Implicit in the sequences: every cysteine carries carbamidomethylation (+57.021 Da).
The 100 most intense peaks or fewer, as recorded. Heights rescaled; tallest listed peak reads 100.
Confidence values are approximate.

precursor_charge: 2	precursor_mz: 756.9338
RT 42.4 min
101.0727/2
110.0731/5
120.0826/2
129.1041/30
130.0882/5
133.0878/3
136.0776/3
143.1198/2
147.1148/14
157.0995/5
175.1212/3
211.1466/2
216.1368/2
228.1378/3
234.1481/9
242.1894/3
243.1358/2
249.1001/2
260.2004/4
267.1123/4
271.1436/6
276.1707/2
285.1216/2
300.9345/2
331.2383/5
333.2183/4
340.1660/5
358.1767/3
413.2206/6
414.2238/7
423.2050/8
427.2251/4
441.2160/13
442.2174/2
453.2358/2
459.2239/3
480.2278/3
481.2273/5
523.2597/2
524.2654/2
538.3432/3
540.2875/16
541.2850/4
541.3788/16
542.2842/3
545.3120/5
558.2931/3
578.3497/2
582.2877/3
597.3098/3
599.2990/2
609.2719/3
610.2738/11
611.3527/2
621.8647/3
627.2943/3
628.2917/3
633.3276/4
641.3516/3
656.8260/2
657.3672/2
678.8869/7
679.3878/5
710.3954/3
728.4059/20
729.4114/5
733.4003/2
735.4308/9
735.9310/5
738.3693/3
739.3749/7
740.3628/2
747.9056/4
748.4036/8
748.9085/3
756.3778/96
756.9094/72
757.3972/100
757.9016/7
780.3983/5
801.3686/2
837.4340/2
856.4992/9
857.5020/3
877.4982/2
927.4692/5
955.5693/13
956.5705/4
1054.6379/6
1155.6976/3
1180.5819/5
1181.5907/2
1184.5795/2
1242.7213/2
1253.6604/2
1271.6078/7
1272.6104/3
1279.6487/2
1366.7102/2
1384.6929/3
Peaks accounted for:
ion	m/z
y_1 +K	147.1148
y_2 +I	260.2004
y_3 +A	331.2383
y_7	728.4059
y_8 +K	856.4992
y_9 +V	955.5693
y_10 +V	1054.6379
y_11 +T	1155.6976
y_11++	578.3497
y_12 +S	1242.7213
y_12++	621.8647
y_13++ +N	678.8869
b_1 +(carb)-I	157.0995
b_2 +N	271.1436
b_3 +S	358.1767
b_4 +T	459.2239
b_5 +V	558.2931
b_6 +V	657.3672
b_12	1253.6604
y_1-NH3	130.0882
y_2-H2O	242.1894
y_7-H2O	710.3954
b_3-H2O	340.1660
b_4-H2O	441.2160
b_5-H2O	540.2875
a_1	129.1041
b_4-H2O isotope	442.2174
y_13++ isotope	679.3878
y_7 isotope	729.4114
y_8 isotope	857.5020
y_9 isotope	956.5705
Shortlist: {"(carb)-INSTVVKPANDAIK": "90%"}
Modifications: carbamylation on the N-terminus
Elemental formula: C65H113N19O22
Monoisotopic mass: 1511.8308 Da
Precursor mass error: +14.7 ppm
Explained intensity: 28%
Cleavages seen: 10 of 13
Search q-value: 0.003
Protein: Large ribosomal subunit protein uL30 (rpmD, A0AAW9JSG0)
Residues: 31-44
Neutral mass: 1511.853 Da
Order not fixed by the main ion series: P8-D11

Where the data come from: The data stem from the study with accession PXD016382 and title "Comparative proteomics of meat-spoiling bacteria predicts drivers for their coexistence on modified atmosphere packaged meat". Recorded for this sample: material: bacterial cells; medium: meat simulation medium; time: exponential growth phase. Proteolytic enzyme: trypsin. Mass spectrometer Q Exactive HF-X, fragmentation HCD.